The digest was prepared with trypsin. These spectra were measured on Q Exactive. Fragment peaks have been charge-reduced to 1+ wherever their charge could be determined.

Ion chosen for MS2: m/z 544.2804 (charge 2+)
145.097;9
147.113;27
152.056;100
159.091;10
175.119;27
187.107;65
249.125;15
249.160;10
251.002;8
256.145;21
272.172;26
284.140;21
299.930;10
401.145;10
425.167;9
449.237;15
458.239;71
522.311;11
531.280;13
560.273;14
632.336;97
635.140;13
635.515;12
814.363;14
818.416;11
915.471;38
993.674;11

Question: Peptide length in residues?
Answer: Its length is 10 residues.

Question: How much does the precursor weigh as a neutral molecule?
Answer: First m/z − 1.00728, then × 2: 1086.546 Da.

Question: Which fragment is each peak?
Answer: a2 = 145.097, imm W = 159.091, y1 = 175.119, internal-PW-CO = 256.145, internal-PW = 284.140, y8-H2O^2+ = 449.237, y8^2+ = 458.239, y6 = 632.336, b8 = 814.363, y7 = 818.416, y8 = 915.471

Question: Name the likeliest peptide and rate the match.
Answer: ATPWTAEGVR (high, 99%)

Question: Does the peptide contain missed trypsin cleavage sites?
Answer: There are none.